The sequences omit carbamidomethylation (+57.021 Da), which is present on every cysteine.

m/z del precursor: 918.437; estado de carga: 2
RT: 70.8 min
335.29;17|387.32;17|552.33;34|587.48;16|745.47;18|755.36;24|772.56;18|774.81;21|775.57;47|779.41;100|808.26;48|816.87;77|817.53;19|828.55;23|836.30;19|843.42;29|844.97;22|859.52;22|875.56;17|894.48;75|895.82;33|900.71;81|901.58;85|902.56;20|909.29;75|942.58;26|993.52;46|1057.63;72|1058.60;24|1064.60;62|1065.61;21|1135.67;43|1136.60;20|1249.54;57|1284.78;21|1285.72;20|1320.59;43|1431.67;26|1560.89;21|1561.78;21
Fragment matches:
552.33: y4
779.41: y6
894.48: y7
993.52: y8
1064.60: y9
1135.67: y10
1249.54: y11
1320.59: y12
387.32: b3
587.48: b5
843.42: b8
942.58: b9
1057.63: b10
1284.78: b12
1431.67: b13
1560.89: b14
755.36: b7-NH3
772.56: b7 or b14-NH3++
909.29: precursor-H2O++
1058.60: b10 M+1
1065.61: y9 M+1
1136.60: y10 M+1
1285.72: b12 M+1
Interpretation: KEEEANAAVDNIFEEK, 0.99
Formula: C78H122N20O31 | Bond coverage: 11 of 15 | Observed mass: 1834.859 Da

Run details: The sample was sourced from Saccharomyces cerevisiae. The study seeks yeast proteins whose older copies are preferentially retained by mother cells at division, which may contribute to replicative aging. Virgin G1 cells were grown through one synchronized cycle while newly synthesized proteins were labelled with stable-isotope amino acids; mother and daughter cells were then separated and their proteomes analysed in three datasets, each fractionated. Proteins were cut into peptides with trypsin. Acquisition was done on LTQ Orbitrap. Fragment m/z values are accurate only to about 0.5.